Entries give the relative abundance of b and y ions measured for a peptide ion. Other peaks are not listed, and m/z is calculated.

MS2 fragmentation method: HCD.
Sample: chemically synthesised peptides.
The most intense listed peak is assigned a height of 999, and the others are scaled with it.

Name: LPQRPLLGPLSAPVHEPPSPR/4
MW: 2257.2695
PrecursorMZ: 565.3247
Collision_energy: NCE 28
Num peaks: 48
175.12 20 y1
211.14 120 b2
228.63 10 y4^2+
272.17 30 y2
277.16 210 y5^2+
296.68 60 b5^2+
353.22 160 b6^2+
359.20 20 y3
409.77 100 b7^2+
410.21 170 y7^2+
438.28 130 b8^2+
456.26 90 y4
461.92 330 y13^3+
480.92 110 y14^3+
486.80 110 b9^2+
495.30 40 b4
508.27 290 y9^2+
526.32 70 b15^3+
543.35 70 b10^2+
543.79 110 y10^2+
553.31 899 y5
569.33 130 b16^3+
586.86 40 b11^2+
587.30 440 y11^2+
588.66 30 y17^3+
592.36 60 b5
622.38 40 b12^2+
640.70 70 y18^3+
643.85 240 y12^2+
670.91 30 b13^2+
682.35 190 y6
683.38 480 y19^3+
692.37 300 y13^2+
705.44 180 b6
715.74 999 y20^3+
720.44 40 b14^2+
720.88 310 y14^2+
777.43 50 y15^2+
788.97 20 b15^2+
818.52 190 b7
853.49 60 b16^2+
875.55 250 b8
882.49 20 y17^2+
918.48 20 y8
1015.53 130 y9
1086.57 10 y10
1173.60 10 y11
1243.75 10 b12

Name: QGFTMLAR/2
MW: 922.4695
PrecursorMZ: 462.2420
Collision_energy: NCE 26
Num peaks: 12
175.12 210 y1
186.09 120 b2
245.64 20 y4^2+
246.16 480 y2
296.17 90 y5^2+
333.16 130 b3
359.24 999 y3
369.70 60 y6^2+
490.28 979 y4
591.33 869 y5
738.40 490 y6
795.42 300 y7

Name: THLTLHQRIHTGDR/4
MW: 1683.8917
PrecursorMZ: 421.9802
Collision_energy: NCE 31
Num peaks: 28
175.12 390 y1
224.61 70 y4^2+
239.11 659 b2
293.14 40 y5^2+
347.17 300 y3
349.68 10 y6^2+
352.20 230 b3
373.86 559 y9^3+
411.56 210 y10^3+
413.24 140 b10^3+
427.73 180 y7^2+
445.24 350 y11^3+
448.22 410 y4
453.25 130 b4
482.94 769 y12^3+
491.76 999 y8^2+
494.28 70 b8^2+
504.27 30 b13^3+
528.62 170 y13^3+
550.82 10 b9^2+
560.29 749 y9^2+
566.33 60 b5
585.27 140 y5
616.83 420 y10^2+
619.35 20 b10^2+
667.36 430 y11^2+
698.36 50 y6
723.90 70 y12^2+

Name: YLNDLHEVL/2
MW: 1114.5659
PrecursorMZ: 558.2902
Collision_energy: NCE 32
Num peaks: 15
132.10 330 y1
231.17 80 y2
277.15 599 b2
378.69 60 b6^2+
391.20 70 b3
443.21 200 b7^2+
497.27 500 y4
506.22 100 b4
610.36 190 y5
725.38 210 y6
756.37 120 b6
839.43 999 y7
885.41 240 b7
952.51 350 y8
984.48 90 b8